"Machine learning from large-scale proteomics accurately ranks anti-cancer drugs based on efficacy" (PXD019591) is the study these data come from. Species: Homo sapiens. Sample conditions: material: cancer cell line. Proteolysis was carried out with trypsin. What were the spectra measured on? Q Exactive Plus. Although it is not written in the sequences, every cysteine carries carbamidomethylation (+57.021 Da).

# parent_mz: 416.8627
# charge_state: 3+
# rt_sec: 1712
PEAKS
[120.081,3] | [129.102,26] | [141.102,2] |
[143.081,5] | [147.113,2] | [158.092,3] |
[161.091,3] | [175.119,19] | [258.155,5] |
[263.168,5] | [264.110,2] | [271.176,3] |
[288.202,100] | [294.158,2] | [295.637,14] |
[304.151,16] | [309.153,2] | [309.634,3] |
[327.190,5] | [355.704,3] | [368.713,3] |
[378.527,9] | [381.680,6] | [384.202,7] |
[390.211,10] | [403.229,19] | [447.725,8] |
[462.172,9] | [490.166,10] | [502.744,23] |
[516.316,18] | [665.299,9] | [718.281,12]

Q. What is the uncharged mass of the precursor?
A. With 1.00728 as the proton mass, (m/z − 1.00728) × 3 = 1247.566 Da.

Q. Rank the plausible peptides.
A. KQDS(+79.97)GHLDLR
Match confidence: 99%

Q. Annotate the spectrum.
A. 120.081 [b2-H2O++]; 158.092 [y1-NH3+]; 175.119 [y1+]; 271.176 [y2-NH3+]; 288.202 [y2+]; 327.190 [y5++]; 355.704 [y6++]; 384.202 [p-H3PO4+++]; 390.211 [y7-H3PO4++]; 403.229 [y3+]; 447.725 [y8-H3PO4++]; 516.316 [y4+]

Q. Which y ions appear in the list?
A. y1, y2, y3, y4, y5 and y6.

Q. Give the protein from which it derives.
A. N(6)-adenosine-methyltransferase catalytic subunit METTL3 (METTL3, Q86U44), residues 27 to 36.

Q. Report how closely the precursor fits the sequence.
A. m/z calculated: 416.8626. Resulting error: +0.2 ppm.

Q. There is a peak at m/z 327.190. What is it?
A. For m/z 327.190, the assignment is y5++: the last 5 residues (HLDLR), charge 2+.